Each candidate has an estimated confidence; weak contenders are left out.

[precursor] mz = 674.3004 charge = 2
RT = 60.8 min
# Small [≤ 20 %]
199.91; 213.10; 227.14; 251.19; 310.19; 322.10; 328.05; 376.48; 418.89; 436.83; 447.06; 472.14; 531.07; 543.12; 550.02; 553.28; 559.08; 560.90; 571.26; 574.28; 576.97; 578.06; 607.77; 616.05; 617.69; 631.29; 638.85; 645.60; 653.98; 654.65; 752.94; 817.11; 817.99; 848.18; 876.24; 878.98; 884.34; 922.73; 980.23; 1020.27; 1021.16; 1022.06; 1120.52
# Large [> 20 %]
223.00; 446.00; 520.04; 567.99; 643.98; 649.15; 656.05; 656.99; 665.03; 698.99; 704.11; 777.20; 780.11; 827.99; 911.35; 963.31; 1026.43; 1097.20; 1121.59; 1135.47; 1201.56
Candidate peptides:
1. SYADMMEPIYK, 99%
PTMs: none
Elemental formula: C60H90N12O19S2
Calculated monoisotopic mass: 1346.5887 Da
Precursor error: -1.8 ppm
Matched intensity: 38%
Backbone bonds with an ion: 7 of 10
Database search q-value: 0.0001
Fragment ions: a2 = 223.00; y2 = 310.19; b3 = 322.10; b4-H2O = 418.89; b4 = 436.83; y4 = 520.04; b5-H2O = 550.02; b5 = 567.99; y5 = 649.15; precursor-H2O++ = 665.03; b6 = 698.99; y6 = 780.11; b7 = 827.99; y7 = 911.35; b9-H2O = 1020.27; b9-H2O 13C = 1021.16; y8 = 1026.43; y9 = 1097.20

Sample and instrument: The proteins were cleaved with trypsin. Instrument used: Orbitrap Fusion Lumos. Fragmentation used: CID. Low-resolution MS/MS; allow 0.5 m/z on fragment masses.